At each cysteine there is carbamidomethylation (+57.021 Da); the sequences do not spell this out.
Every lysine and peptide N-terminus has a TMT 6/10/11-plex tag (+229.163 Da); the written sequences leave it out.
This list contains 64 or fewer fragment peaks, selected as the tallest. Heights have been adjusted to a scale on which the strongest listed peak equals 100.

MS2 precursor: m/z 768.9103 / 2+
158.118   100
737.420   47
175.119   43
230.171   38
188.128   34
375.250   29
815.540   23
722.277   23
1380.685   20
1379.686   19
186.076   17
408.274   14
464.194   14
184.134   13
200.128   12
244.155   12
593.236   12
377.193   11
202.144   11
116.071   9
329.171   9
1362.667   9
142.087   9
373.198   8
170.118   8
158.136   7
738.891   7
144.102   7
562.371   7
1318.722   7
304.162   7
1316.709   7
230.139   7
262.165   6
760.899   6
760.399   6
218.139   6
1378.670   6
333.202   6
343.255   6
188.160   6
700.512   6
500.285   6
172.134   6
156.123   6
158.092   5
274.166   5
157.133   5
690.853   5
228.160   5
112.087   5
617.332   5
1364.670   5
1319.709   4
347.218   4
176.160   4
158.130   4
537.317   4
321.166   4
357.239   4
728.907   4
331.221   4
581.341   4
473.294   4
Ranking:
- LKDEECER 99%
Molecular formula: C58[13C]8H111N15[15N]2O22S
Precursor error: +2.7 ppm
Bond coverage: 7 of 7
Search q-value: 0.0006
Fragment matches: 175.119 y1, 230.171 whole tag, 815.540 b3, 722.277 y5, 464.194 y3, 593.236 y4, 304.162 y2, 760.899 prec-NH3^2 M+1, 760.399 prec-NH3^2, 343.255 b1, 700.512 b2, 158.092 y1-NH3, 112.087 immonium R-NH3, 617.332 b6^2, 537.317 b5^2

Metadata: The biological material was derived from Mus musculus. Sample conditions: strain: C57BL/6 background; material: tibialis anterior muscle; health: mixed: healthy and Duchenne muscular dystrophy models; multiplexed genotypes: wild type, mdx, mdx52 (3 mice each); fraction: IEF fraction 48. Proteolytic enzyme: trypsin. Instrument: Q Exactive (fragmentation by HCD).